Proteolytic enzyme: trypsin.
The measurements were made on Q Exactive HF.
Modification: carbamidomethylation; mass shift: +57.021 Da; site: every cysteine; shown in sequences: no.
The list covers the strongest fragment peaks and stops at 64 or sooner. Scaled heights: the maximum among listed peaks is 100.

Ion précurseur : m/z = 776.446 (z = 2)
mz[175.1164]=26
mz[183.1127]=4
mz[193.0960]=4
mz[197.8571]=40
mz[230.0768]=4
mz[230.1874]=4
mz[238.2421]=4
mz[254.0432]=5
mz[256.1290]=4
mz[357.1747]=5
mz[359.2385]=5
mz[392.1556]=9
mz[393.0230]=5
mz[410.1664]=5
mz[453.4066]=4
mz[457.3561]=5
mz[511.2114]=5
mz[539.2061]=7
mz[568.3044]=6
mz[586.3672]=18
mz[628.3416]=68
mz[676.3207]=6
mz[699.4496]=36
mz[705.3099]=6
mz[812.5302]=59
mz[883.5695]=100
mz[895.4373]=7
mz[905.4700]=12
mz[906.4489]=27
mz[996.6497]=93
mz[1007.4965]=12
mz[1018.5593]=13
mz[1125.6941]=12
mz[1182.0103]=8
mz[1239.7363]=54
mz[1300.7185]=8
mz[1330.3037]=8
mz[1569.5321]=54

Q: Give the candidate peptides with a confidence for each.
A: GPGTNELAIINILAR
Certainty: almost certain, 99%
Not ruled out: none found

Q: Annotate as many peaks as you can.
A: 883.5695 is y8, 996.6497 is y9, 812.5302 is y7, 1239.7363 is y11, 699.4496 is y6, 175.1164 is y1, 586.3672 is y5, 1125.6941 is y10, 539.2061 is b6-NH3, 357.1747 is NEL internal, 410.1664 is b5-NH3, 359.2385 is y3, 256.1290 is PGT internal